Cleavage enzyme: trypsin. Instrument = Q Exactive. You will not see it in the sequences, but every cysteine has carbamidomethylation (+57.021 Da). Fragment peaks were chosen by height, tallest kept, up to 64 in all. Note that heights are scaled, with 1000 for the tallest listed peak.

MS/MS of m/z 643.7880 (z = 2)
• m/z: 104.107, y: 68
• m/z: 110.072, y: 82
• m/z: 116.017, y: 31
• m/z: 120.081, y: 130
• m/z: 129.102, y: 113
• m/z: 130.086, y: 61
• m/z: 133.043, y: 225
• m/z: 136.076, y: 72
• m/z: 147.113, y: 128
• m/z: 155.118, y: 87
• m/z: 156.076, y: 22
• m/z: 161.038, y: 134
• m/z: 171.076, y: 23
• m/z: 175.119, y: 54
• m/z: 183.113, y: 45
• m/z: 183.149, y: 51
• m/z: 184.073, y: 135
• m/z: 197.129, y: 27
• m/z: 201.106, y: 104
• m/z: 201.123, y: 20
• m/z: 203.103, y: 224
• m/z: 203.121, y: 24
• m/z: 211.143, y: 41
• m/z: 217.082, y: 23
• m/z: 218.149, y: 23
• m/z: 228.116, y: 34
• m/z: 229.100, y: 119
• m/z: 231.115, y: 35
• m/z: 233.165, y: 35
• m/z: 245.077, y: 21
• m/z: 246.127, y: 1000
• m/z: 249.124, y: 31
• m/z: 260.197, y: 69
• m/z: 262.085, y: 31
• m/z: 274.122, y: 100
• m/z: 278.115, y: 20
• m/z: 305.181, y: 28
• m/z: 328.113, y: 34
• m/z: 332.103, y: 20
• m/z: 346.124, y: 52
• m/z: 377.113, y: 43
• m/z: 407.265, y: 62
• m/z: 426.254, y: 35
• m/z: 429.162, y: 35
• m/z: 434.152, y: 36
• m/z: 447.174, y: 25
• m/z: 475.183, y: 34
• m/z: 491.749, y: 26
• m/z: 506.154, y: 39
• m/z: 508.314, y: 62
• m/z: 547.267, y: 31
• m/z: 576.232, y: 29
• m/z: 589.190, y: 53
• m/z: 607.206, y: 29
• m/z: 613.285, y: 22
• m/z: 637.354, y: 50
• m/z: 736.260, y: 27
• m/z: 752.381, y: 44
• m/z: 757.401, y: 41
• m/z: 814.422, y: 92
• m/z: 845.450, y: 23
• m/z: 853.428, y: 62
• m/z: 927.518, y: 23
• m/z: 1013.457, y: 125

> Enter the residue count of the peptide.
The peptide is 10 residues long.

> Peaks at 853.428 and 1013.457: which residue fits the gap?
Observed 160.029, residue mass 160.031, matched to cysteine (C) with carbamidomethylation.

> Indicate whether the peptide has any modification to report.
No, none to report.

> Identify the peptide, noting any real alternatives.
1) CICTDETFIK [99%]

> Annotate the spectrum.
- 246.127: a2
- 133.043: a1
- 120.081: Imm-F
- 147.113: y1
- 1013.457: y8
- 129.102: y1-H2O
- 274.122: b2
- 260.197: y2
- 407.265: y3
- 853.428: y7
- 508.314: y4
- 130.086: y1-NH3
- 346.124: int. TDE
- 637.354: y5
- 752.381: y6
- 377.113: int. CTD
- 506.154: int. CTDE
- 434.152: b3
- 328.113: int. TDE-H2O
- 249.124: int. TF
- 262.085: int. CT
- 447.174: int. TDET
- 217.082: int. TD
- 245.077: int. DE

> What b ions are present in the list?
b2 and b3.

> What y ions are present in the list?
y1, y2, y3, y4, y5, y6, y7 and y8.

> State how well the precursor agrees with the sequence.
Calc. m/z 643.7914, error -5.3 ppm.

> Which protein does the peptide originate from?
CFEM domain-containing protein (NCU07962, Q7S923), residues 100 to 109.